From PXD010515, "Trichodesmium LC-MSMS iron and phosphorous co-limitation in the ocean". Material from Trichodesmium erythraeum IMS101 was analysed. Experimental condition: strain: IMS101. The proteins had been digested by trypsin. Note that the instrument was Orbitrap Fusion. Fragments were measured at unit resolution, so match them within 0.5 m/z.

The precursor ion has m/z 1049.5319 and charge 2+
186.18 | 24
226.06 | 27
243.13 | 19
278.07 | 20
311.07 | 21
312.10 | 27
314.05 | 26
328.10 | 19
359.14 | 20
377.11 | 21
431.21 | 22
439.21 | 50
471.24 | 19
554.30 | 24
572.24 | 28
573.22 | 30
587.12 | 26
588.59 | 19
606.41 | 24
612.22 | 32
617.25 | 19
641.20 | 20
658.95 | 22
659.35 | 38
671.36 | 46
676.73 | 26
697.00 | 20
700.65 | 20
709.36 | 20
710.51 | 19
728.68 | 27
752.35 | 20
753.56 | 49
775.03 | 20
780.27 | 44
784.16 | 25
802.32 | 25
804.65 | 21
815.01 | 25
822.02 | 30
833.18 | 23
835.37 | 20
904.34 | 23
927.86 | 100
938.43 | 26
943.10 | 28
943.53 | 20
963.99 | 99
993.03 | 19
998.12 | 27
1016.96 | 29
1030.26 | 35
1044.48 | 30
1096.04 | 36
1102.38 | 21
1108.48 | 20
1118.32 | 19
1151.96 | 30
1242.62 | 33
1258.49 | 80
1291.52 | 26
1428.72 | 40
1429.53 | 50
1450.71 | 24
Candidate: NVNQTLGIDVTGNLSSHNSK, good
Modifications: none
Molecular formula: C86H144N28O33
Theoretical neutral mass: 2097.0451 Da
Bond coverage: 9 of 19
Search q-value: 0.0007
Protein: Band 7 protein (Tery_0314, Q119N4)
Protein positions: 432-451
Taxon: Trichodesmium erythraeum
Precursor neutral mass: 2097.049 Da
Peak assignments: 186.18 [a2+] | 311.07 [b3-NH3+] | 328.10 [b3+] | 439.21 [b4-NH3+] | 554.30 [y5-H2O+] | 572.24 [y5+] | 641.20 [y6-H2O+] | 659.35 [y6+] | 709.36 [b7-H2O+] | 822.02 [y16++] | 938.43 [b9-NH3+] | 943.10 [y18++] | 943.53 [y9+] | 1044.48 [y10+] | 1258.49 [y12+] | 1428.72 [y14+]